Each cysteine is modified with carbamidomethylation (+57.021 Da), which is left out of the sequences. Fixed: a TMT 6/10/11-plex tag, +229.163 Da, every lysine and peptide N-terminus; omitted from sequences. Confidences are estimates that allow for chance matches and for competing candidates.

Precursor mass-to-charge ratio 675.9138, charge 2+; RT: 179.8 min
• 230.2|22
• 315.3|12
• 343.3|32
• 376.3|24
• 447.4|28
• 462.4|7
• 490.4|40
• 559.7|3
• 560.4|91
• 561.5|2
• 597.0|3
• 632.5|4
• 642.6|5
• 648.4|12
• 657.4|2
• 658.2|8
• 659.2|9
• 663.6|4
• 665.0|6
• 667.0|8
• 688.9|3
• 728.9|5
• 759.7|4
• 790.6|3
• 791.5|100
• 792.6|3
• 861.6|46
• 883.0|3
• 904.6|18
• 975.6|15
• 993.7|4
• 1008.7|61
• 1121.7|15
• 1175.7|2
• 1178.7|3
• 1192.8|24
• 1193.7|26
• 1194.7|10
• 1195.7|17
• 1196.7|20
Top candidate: LFWDIAK, probability 98%
Calculated mass: 1349.8113 Da
Precursor error: +1.3 ppm
Explained intensity: 71%
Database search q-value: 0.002
From protein: Probable ATP-dependent RNA helicase DDX59 (DDX59, Q5T1V6)
Residues: 556-562
Fragment ions:
  791.5 b4+
  560.4 y3+
  1008.7 y6+
  861.6 y5+
  490.4 b2+
  343.3 b1+
  447.4 y2+
  376.3 y1+
  904.6 b5+
  975.6 b6+
  315.3 a1+
  648.4 a3+
  667.0 p-H2O++
  462.4 a2+
  792.6 b4+ isotope
  561.5 y3+ isotope
  657.4 y4-H2O+

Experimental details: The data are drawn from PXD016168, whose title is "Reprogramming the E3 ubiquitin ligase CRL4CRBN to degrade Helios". The sample was prepared from Homo sapiens. The sample: run type: fraction series; strain: Jurkat; material: cells; health: T-cell acute lymphoblastic leukemia cell line; time: 4 hours; tmt channels: vehicle (DMSO) x3, ALV1 1 µM, ALV2 1 µM; fraction: 9. The digesting enzyme was trypsin. These are CID spectra acquired on Orbitrap Fusion Lumos. Fragments were measured at unit resolution, so match them within 0.5 m/z.